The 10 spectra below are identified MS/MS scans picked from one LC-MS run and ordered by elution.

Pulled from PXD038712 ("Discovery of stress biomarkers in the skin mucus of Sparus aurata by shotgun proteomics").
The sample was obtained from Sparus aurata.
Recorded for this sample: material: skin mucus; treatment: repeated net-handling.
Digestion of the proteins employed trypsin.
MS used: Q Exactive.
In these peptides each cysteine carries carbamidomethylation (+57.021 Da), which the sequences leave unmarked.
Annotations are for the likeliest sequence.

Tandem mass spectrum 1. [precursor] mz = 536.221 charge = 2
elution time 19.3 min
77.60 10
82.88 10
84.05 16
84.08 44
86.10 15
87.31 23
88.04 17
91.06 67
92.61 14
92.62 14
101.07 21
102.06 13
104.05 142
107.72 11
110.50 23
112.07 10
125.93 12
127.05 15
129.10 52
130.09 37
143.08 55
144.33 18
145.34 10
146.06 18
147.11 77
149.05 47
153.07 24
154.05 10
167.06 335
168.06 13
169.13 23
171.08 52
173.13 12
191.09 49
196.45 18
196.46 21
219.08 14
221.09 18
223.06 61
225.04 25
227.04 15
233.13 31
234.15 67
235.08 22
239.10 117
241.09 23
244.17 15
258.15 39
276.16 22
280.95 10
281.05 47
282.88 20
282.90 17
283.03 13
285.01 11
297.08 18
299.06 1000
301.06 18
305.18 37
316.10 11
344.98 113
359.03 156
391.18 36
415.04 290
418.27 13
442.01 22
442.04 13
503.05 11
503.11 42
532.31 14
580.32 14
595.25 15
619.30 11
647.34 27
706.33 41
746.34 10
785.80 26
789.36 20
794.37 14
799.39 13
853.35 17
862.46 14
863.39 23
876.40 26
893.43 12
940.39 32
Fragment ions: 147.11 -> y1 | 276.16 -> y2 | 391.18 -> y3 | 619.30 -> y5 | 706.33 -> y6 | 853.35 -> y7 | 940.39 -> y8 | 219.08 -> b2 | 129.10 -> y1-18 | 130.09 -> y1-17 | 258.15 -> y2-18 | 789.36 -> y7-64 | 876.40 -> y8-64 | 191.09 -> a2 | 84.05 -> immonium E-18 | 84.08 -> immonium K-17 | 88.04 -> immonium D | 102.06 -> immonium E | 104.05 -> immonium M
First choice: MSM[+15.9949]SEVDEK
Match confidence: 90%
Neutral mass: 1070.427 Da

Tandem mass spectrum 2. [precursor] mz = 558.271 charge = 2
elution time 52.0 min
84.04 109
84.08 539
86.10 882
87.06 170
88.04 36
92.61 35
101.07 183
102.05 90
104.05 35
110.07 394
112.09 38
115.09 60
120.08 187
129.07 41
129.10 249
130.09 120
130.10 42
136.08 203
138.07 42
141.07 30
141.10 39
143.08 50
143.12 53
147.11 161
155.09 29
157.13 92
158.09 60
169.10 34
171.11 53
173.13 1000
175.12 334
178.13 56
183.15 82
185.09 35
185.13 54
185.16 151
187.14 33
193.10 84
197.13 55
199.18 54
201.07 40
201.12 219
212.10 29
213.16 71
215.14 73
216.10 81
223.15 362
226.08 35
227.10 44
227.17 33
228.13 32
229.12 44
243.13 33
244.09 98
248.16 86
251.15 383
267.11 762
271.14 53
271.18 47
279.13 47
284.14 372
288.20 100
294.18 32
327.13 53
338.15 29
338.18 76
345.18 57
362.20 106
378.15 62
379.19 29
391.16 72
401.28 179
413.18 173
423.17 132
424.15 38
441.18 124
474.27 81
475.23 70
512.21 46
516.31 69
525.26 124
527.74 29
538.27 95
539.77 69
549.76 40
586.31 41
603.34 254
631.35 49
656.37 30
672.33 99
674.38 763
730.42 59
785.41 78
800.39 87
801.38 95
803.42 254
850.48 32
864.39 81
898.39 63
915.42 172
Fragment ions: 147.11 -> y1 | 248.16 -> y2 | 362.20 -> y3 | 525.26 -> y4 | 672.33 -> y5 | 801.38 -> y6 | 915.42 -> y7 | 201.12 -> b2 | 129.10 -> y1-18 | 130.09 -> y1-17 | 345.18 -> y3-17 | 898.39 -> y7-17 | 173.13 -> a2 | 549.76 -> parent-17^2 | 391.16 -> internal NEF | 84.04 -> immonium E-18 | 84.08 -> immonium K-17 | 86.10 -> immonium L/I | 87.06 -> immonium N | 102.05 -> immonium E | 120.08 -> immonium F | 136.08 -> immonium Y
First choice: SLNEFYNTK
Match confidence: 99%
Neutral mass: 1114.527 Da

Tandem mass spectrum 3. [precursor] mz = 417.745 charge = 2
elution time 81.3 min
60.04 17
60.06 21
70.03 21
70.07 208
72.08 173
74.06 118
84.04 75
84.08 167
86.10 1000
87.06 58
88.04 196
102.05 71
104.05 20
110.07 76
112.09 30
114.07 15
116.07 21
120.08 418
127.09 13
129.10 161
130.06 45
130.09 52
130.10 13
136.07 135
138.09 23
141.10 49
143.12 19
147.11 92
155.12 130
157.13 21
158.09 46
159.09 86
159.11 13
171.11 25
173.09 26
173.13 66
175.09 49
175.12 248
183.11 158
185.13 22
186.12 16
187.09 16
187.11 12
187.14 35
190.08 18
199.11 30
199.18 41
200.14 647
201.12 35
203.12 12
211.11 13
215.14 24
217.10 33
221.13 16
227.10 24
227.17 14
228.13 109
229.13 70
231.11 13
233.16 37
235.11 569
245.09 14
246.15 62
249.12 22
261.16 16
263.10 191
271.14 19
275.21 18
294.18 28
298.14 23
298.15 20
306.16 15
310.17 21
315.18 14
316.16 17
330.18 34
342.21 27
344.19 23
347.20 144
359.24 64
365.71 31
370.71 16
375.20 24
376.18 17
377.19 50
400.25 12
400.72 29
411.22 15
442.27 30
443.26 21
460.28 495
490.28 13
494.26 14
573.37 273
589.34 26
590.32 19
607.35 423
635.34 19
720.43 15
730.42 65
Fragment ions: 175.12 -> y1 | 246.15 -> y2 | 359.24 -> y3 | 460.28 -> y4 | 607.35 -> y5 | 720.43 -> y6 | 228.13 -> b2 | 375.20 -> b3 | 158.09 -> y1-17 | 229.13 -> y2-17 | 342.21 -> y3-17 | 442.27 -> y4-18 | 443.26 -> y4-17 | 590.32 -> y5-17 | 211.11 -> b2-17 | 87.06 -> a1 | 200.14 -> a2 | 347.20 -> a3 | 157.13 -> internal LA-28 | 185.13 -> internal LA | 187.14 -> internal TL-28 | 215.14 -> internal TL | 221.13 -> internal FT-28 | 231.11 -> internal FT-18 | 233.16 -> internal LF-28 | 249.12 -> internal FT | 261.16 -> internal LF | 74.06 -> immonium T | 86.10 -> immonium L/I | 112.09 -> immonium R-17 | 120.08 -> immonium F
First choice: NLFTLAR
Match confidence: 99%
Neutral mass: 833.475 Da

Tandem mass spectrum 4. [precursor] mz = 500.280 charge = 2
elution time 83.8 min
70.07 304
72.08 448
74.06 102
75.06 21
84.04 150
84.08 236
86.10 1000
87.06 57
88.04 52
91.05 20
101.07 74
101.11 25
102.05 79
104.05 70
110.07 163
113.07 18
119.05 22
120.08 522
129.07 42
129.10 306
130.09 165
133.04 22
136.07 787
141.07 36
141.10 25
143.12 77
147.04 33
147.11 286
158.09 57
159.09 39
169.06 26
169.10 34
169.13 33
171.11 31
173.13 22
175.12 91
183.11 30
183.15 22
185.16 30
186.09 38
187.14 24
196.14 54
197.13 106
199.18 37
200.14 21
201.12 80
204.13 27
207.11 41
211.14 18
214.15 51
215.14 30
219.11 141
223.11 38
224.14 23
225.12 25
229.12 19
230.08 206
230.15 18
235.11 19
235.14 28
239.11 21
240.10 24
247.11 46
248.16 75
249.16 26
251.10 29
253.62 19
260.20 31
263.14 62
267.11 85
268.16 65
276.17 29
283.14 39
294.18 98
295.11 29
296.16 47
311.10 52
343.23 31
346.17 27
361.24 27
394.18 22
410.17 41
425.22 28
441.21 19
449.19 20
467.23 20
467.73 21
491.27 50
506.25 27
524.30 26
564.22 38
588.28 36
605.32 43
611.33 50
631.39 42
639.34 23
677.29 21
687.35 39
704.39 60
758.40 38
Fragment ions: 147.11 -> y1 | 248.16 -> y2 | 361.24 -> y3 | 524.30 -> y4 | 611.33 -> y5 | 758.40 -> y6 | 129.10 -> y1-18 | 130.09 -> y1-17 | 230.15 -> y2-18 | 343.23 -> y3-18 | 224.14 -> b2-18 | 225.12 -> b2-17 | 101.07 -> a1 | 214.15 -> a2 | 491.27 -> parent-18^2 | 74.06 -> immonium T | 84.04 -> immonium Q-17 | 84.08 -> immonium K-17 | 86.10 -> immonium L/I | 101.11 -> immonium K | 120.08 -> immonium F | 136.07 -> immonium Y
First choice: QLFSYITK
Match confidence: 99%
Neutral mass: 998.545 Da
Apparently also in the isolation window: YM[+15.9949]VYMFK, charge 2, m/z 499.23; its peaks: 294.18 -> y2 | 311.10 -> b2 | 410.17 -> b3 | 425.22 -> y3 | 588.28 -> y4 | 687.35 -> y5

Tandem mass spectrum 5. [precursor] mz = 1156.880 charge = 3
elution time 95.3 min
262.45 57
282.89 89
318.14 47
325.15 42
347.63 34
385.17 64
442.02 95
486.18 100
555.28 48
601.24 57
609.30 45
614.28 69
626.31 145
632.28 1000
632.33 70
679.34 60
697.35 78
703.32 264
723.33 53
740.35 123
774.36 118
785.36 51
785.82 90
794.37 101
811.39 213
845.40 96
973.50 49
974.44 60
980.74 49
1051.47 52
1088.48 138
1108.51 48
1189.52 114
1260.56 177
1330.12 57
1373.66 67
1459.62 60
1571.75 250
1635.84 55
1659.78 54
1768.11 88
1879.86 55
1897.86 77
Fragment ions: 632.28 -> y6 | 703.32 -> y7 | 774.36 -> y8 | 845.40 -> y9 | 974.44 -> y10 | 1088.48 -> y11 | 1189.52 -> y12 | 1260.56 -> y13 | 1373.66 -> y14 | 1571.75 -> y16 | 740.35 -> b8 | 811.39 -> b9 | 1108.51 -> b12 | 1897.86 -> b21 | 614.28 -> y6-18 | 723.33 -> b8-17 | 794.37 -> b9-17 | 1879.86 -> b21-18 | 385.17 -> internal PGTE | 486.18 -> internal PGSED | 555.28 -> internal PGTEGL
First choice: NAPGTEGLAPAEGTGLASDTSPTIATNEAAAPGSEDK
Match confidence: 90%
Neutral mass: 3467.618 Da

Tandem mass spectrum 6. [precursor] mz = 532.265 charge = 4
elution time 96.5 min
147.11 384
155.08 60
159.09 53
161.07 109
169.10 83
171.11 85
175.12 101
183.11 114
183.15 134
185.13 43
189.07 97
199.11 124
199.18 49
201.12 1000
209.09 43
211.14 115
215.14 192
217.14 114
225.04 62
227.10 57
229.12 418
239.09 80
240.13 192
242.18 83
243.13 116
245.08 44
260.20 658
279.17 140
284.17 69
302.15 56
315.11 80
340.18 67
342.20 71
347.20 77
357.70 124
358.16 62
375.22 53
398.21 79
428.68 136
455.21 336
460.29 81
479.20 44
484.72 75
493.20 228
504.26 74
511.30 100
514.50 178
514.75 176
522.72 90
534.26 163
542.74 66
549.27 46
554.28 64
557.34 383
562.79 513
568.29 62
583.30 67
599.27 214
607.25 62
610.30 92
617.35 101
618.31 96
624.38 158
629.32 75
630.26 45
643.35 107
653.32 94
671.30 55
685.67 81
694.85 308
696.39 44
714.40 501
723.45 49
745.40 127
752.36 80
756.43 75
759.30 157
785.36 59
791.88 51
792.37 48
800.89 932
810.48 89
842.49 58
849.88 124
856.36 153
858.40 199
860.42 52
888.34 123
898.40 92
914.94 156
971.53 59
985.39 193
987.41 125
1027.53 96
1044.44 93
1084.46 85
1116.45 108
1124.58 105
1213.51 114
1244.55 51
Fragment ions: 147.11 -> y1 | 260.20 -> y2 | 375.22 -> y3 | 504.26 -> y4 | 617.35 -> y5 | 714.40 -> y6 | 357.70 -> y6^2 | 842.49 -> y7 | 971.53 -> y8 | 610.30 -> y15^3 | 653.32 -> y16^3 | 685.67 -> y17^3 | 514.50 -> y17^4 | 169.10 -> b2 | 242.18 -> y2-18 | 696.39 -> y6-18 | 159.09 -> immonium W | 514.75 -> y17^4 13C
First choice: APEGRDWDEVEKPLEDLK
Match confidence: 99%
Neutral mass: 2125.031 Da
Apparently also in the isolation window: DLLEPGCSVLLNHK, charge 3, m/z 532.28; its peaks: 229.12 -> b2 | 284.17 -> y2 | 342.20 -> b3 | 398.21 -> y3 | 511.30 -> y4 | 568.29 -> b5 | 624.38 -> y5 | 723.45 -> y6 | 810.48 -> y7 | 1027.53 -> y9 | 1124.58 -> y10

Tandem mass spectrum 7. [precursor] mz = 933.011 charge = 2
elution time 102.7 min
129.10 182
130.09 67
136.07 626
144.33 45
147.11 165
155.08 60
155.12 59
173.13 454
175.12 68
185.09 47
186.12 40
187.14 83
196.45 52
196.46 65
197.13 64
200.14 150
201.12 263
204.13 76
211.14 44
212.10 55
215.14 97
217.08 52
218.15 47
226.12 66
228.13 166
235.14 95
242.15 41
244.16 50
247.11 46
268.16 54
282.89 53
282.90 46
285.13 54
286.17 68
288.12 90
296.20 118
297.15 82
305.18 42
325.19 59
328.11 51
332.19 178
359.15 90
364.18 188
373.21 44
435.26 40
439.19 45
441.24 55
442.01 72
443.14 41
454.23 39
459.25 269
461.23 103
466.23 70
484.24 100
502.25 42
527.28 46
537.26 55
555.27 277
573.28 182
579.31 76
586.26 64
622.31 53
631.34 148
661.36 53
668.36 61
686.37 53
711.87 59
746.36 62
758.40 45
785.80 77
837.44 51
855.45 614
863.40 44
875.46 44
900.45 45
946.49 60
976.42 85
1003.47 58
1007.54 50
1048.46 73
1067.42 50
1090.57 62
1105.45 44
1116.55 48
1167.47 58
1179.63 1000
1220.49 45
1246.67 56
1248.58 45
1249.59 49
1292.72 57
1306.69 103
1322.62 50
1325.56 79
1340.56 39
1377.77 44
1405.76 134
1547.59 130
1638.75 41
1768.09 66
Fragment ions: 147.11 -> y1 | 305.18 -> y3 | 758.40 -> y8 | 855.45 -> y9 | 1179.63 -> y12 | 1292.72 -> y13 | 215.14 -> b2 | 286.17 -> b3 | 373.21 -> b4 | 502.25 -> b5 | 573.28 -> b6 | 686.37 -> b7 | 129.10 -> y1-18 | 130.09 -> y1-17 | 837.44 -> y9-18 | 197.13 -> b2-18 | 268.16 -> b3-18 | 484.24 -> b5-18 | 555.27 -> b6-18 | 668.36 -> b7-18 | 1090.57 -> b11-17 | 187.14 -> a2 | 212.10 -> internal PGG | 288.12 -> internal ASE | 325.19 -> internal IPN | 359.15 -> internal ASEA | 454.23 -> internal PGGEL
First choice: TLASEAIPNLPPGGELASK
Match confidence: 85%
Not ruled out: other [15%]
Neutral mass: 1864.007 Da
Apparently also in the isolation window: SLYVAEFHSVDPDDDEDDDGIEGGAK, charge 3, m/z 932.40; its peaks: 201.12 -> b2 | 218.15 -> y2 | 332.19 -> y4 | 364.18 -> b3 | 461.23 -> y5 | 631.34 -> y7 | 746.36 -> y8 | 976.42 -> y10 | 1220.49 -> y12 | 1248.58 -> b11 | 1547.59 -> y15

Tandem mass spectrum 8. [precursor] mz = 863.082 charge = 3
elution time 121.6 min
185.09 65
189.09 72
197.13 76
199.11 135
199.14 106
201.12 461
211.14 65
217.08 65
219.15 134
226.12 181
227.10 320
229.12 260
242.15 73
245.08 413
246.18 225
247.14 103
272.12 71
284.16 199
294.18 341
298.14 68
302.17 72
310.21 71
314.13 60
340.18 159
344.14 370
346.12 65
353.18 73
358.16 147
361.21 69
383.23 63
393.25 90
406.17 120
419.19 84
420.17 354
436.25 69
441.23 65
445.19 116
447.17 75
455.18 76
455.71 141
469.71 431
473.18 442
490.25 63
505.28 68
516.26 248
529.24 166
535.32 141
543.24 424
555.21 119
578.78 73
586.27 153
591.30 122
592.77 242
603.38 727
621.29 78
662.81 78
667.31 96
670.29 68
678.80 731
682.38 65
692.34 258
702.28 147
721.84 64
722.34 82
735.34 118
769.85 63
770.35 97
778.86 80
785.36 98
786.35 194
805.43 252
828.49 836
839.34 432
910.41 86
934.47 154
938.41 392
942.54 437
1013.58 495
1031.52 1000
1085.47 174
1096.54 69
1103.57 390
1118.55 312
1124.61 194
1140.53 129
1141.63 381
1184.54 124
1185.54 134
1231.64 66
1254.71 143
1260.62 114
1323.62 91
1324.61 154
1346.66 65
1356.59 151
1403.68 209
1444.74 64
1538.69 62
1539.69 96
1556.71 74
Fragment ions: 246.18 -> y2 | 361.21 -> y3 | 490.25 -> y4 | 591.30 -> y5 | 692.34 -> y6 | 805.43 -> y7 | 934.47 -> y8 | 1031.52 -> y9 | 516.26 -> y9^2 | 1118.55 -> y10 | 1231.64 -> y11 | 1346.66 -> y12 | 1403.68 -> y13 | 217.08 -> b2 | 555.21 -> b5 | 702.28 -> b6 | 839.34 -> b7 | 420.17 -> b7^2 | 938.41 -> b8 | 469.71 -> b8^2 | 1085.47 -> b9 | 543.24 -> b9^2 | 1184.54 -> b10 | 592.77 -> b10^2 | 621.29 -> b11^2 | 1356.59 -> b12 | 678.80 -> b12^2 | 735.34 -> b13^2 | 1556.71 -> b14 | 778.86 -> b14^2 | 670.29 -> b12-17^2 | 1538.69 -> b14-18 | 769.85 -> b14-18^2 | 189.09 -> a2 | 910.41 -> a8 | 185.09 -> internal SP | 199.11 -> internal PE-28 | 201.12 -> internal LS | 219.15 -> internal VF-28 | 227.10 -> internal PE | 245.08 -> internal ED | 247.14 -> internal VF | 272.12 -> internal VGD | 314.13 -> internal SPE | 340.18 -> internal PEI | 346.12 -> internal TED | 419.19 -> internal FVGD | 441.23 -> internal PEIT | 445.19 -> internal TEDV | 447.17 -> internal TTED | 770.35 -> b14-18^2 13C | 1185.54 -> b10 13C | 1539.69 -> b14-18 13C
First choice: DTSNHFHVFVGDLSPEITTEDVK
Match confidence: 99%
Neutral mass: 2586.224 Da
Apparently also in the isolation window: DLDELQANPQPLVFK, charge 2, m/z 863.95; its peaks: 229.12 -> b2 | 294.18 -> y2 | 344.14 -> b3 | 393.25 -> y3 | 473.18 -> b4 | 586.27 -> b5 | 603.38 -> y5 | 785.36 -> b7 | 828.49 -> y7 | 942.54 -> y8 | 1013.58 -> y9 | 1141.63 -> y10 | 1254.71 -> y11

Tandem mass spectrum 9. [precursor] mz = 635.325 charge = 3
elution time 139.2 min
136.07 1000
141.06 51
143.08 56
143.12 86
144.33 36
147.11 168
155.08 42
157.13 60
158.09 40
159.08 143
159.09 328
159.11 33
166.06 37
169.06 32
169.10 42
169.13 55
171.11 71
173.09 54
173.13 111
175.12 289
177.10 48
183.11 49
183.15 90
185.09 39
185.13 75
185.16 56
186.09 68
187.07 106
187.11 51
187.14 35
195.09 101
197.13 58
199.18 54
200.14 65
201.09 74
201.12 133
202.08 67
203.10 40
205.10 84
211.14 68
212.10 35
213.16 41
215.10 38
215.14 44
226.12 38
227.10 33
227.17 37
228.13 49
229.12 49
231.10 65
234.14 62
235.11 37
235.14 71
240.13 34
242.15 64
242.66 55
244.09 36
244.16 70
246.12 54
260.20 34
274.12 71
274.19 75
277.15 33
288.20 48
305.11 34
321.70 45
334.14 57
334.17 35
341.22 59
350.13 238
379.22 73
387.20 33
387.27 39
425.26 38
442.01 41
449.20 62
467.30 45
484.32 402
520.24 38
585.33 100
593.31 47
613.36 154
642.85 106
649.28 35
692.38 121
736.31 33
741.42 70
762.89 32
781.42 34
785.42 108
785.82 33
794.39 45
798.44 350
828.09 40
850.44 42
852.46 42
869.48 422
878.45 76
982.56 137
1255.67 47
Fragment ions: 175.12 -> y1 | 274.19 -> y2 | 387.27 -> y3 | 484.32 -> y4 | 242.66 -> y4^2 | 613.36 -> y5 | 741.42 -> y6 | 798.44 -> y7 | 869.48 -> y8 | 982.56 -> y9 | 1255.67 -> y11 | 187.07 -> b2 | 350.13 -> b3 | 449.20 -> b4 | 520.24 -> b5 | 649.28 -> b6 | 736.31 -> b7 | 158.09 -> y1-17 | 467.30 -> y4-17 | 781.42 -> y7-17 | 852.46 -> y8-17 | 850.44 -> y15-18^2 | 169.06 -> b2-18 | 159.08 -> a2 | 143.12 -> internal VA-28 | 157.13 -> internal LA-28 | 171.11 -> internal VA | 173.09 -> internal AE-28 | 183.15 -> internal PL-28 | 185.13 -> internal LA | 185.16 -> internal LV-28 | 186.09 -> internal GQ | 201.09 -> internal AE | 211.14 -> internal PL | 213.16 -> internal LV | 227.10 -> internal EP | 235.11 -> internal AY | 242.15 -> internal LAG | 246.12 -> internal SW-28 | 274.12 -> internal SW | 334.17 -> internal AYV | 387.20 -> internal SWL | 136.07 -> immonium Y | 159.09 -> immonium W
First choice: DAYVAESWLAGQEPLVR
Match confidence: 99%
Neutral mass: 1902.953 Da

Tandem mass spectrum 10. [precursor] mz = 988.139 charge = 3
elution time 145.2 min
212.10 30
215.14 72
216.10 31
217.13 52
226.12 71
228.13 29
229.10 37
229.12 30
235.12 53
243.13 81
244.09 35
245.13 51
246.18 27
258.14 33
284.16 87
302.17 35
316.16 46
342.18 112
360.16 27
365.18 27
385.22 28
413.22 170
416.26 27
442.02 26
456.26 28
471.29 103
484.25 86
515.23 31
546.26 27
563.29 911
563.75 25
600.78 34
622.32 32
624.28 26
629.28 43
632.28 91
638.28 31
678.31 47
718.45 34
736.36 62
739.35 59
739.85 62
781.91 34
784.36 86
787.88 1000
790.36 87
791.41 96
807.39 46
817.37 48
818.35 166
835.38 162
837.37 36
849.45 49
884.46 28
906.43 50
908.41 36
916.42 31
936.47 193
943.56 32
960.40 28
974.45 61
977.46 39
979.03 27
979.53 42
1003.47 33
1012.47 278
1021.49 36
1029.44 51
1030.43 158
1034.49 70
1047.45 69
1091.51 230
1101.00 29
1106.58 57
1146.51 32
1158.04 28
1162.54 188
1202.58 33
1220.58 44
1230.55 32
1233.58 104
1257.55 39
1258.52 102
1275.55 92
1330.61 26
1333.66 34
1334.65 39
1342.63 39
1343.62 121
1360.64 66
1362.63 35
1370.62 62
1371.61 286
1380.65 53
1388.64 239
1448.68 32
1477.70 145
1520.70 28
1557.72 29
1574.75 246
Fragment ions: 563.29 -> y5 | 678.31 -> y6 | 791.41 -> y7 | 906.43 -> y8 | 977.46 -> y9 | 1034.49 -> y10 | 1091.51 -> y11 | 1162.54 -> y12 | 1233.58 -> y13 | 1380.65 -> y14 | 1477.70 -> y15 | 739.35 -> y15^2 | 1574.75 -> y16 | 787.88 -> y16^2 | 835.38 -> b7 | 1047.45 -> b9 | 1275.55 -> b11 | 638.28 -> b11^2 | 1388.64 -> b12 | 1362.63 -> y14-18 | 1557.72 -> y16-17 | 632.28 -> b6-17 | 817.37 -> b7-18 | 818.35 -> b7-17 | 1029.44 -> b9-18 | 1030.43 -> b9-17 | 515.23 -> b9-18^2 | 563.75 -> b10-18^2 | 1257.55 -> b11-18 | 1258.52 -> b11-17 | 629.28 -> b11-18^2 | 1370.62 -> b12-18 | 1371.61 -> b12-17 | 807.39 -> a7 | 1360.64 -> a12 | 217.13 -> internal PF-28 | 226.12 -> internal QP | 229.10 -> internal PM | 229.12 -> internal DL | 235.12 -> internal PH | 244.09 -> internal GAD | 245.13 -> internal PF | 316.16 -> internal PFA | 342.18 -> internal PPF | 360.16 -> internal DPF | 413.22 -> internal PPFA | 484.25 -> internal PPFAA | 739.85 -> y15^2 13C
First choice: QGTQPHWPDPMIPPFAAGGADLDPFGSR
Match confidence: 99%
Neutral mass: 2961.395 Da